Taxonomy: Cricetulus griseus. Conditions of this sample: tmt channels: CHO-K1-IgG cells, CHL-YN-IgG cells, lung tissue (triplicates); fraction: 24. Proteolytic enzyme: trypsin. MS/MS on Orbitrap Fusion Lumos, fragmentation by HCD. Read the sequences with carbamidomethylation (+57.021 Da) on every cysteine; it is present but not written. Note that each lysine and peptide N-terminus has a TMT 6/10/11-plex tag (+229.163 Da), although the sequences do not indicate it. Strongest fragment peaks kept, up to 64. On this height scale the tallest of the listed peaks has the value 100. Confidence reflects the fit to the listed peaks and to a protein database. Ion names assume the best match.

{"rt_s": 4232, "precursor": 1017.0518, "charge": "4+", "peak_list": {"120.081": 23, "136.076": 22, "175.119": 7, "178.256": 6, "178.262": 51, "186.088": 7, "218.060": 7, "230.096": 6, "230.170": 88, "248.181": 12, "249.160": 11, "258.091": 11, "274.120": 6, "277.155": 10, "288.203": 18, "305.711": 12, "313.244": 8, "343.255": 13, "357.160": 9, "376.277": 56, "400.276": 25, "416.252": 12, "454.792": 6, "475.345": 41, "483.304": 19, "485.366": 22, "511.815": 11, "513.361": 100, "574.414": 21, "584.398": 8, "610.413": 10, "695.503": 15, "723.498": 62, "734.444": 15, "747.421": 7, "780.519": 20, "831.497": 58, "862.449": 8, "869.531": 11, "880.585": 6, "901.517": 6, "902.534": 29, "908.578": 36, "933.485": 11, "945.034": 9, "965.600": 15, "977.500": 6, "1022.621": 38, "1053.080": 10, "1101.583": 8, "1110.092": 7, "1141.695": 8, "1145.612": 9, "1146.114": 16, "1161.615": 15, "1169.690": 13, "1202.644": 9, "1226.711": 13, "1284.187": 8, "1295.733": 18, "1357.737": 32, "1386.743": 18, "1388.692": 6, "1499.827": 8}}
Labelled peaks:
376.277	y1 +K
475.345	y2 +V
574.414	y3 +V
734.444	y4 +C
831.497	y5 +P
416.252	y5++
902.534	y6 +A
1161.615	y9 +GSD
1357.737	y11 +PV
901.517	y13++ +SK
945.034	y14++ +S
1110.092	y17++ +DTN
1145.612	y18++ +A
343.255	b1 +L
400.276	b2 +G
513.361	b3 +L
610.413	b4 +P
723.498	b5 +I
780.519	b6 +G
908.578	b7 +Q
965.600	b8 +G
1022.621	b9 +G
1169.690	b10 +F
1226.711	b11 +G
1386.743	b12 +C
1499.827	b13 +I
1101.583	y17-NH3++
485.366	a3
695.503	a5
880.585	a7
1141.695	a10
186.088	int. GQ
218.060	int. GC
230.096	int. PC-CO
249.160	int. IY-CO
258.091	int. PC
274.120	int. CI
277.155	int. IY
357.160	int. PCV
120.081	Imm-F
136.076	Imm-Y
230.170	cleaved tag
1146.114	y18++ iso1
Plausible peptides:
* LGLPIGQGGFGCIYLADTNSSKPVGSDAPCVVK (0.99)
PTMs: only the fixed ones
Formula: C172[13C]12H297N42[15N]3O53S2
Calculated monoisotopic mass: 4064.1683 Da
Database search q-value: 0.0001
Species: Cricetulus griseus
Observed mass: 4064.178 Da
Order taken from the database: Y14-L15, D17-N19, S21-K22, P23-V24, G25-D27